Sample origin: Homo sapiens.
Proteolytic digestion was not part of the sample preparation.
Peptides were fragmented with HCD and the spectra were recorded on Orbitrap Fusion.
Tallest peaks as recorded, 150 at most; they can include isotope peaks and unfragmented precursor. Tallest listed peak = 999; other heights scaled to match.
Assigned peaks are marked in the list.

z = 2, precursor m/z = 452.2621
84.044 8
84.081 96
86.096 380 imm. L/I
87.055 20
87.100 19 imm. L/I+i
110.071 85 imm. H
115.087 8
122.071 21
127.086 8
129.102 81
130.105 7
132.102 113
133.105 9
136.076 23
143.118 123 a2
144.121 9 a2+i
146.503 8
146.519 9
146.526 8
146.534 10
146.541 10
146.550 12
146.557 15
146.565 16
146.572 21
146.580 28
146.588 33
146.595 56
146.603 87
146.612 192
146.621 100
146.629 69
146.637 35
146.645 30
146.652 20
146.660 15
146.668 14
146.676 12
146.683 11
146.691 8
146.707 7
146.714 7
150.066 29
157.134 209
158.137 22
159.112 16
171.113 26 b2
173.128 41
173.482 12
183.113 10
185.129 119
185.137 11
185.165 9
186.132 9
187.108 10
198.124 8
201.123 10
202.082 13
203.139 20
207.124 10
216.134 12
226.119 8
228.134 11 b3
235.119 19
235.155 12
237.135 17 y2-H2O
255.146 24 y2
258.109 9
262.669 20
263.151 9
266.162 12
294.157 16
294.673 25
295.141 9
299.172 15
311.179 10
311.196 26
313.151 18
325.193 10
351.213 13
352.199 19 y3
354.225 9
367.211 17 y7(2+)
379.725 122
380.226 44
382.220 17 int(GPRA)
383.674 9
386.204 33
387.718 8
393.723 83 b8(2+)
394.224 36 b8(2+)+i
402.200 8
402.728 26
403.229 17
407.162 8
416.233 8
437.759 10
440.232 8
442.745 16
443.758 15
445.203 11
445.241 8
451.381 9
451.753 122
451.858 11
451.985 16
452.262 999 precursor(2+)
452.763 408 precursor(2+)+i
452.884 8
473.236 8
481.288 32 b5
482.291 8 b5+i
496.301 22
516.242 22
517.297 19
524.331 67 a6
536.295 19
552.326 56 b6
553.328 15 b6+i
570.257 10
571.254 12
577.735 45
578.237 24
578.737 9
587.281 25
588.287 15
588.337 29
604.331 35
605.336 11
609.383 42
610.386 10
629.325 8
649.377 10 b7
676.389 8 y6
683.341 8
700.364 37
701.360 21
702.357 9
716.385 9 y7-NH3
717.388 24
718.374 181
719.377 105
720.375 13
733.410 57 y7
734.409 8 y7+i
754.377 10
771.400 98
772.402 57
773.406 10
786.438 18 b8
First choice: GLGPRAPHV
P(correct): 0.99
Calculated mass: 902.5086 Da; Bonds covered: 6 of 8; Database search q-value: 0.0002; Protein: Protein FAM8A1 (FAM8A1, Q9UBU6); Position in protein: 201-209; Species: Homo sapiens; Order not fixed by the main ion series: G1-L2, P4-R5
Probable second peptide in the scan: ALNSKDAAL (2+, m/z 451.75): y1 132.10, b2 185.13, y2 203.14, b3 299.17, b4 386.20, y5 517.30, y6 604.33, b6 629.33, b7 700.36, y7 718.37, b8 771.40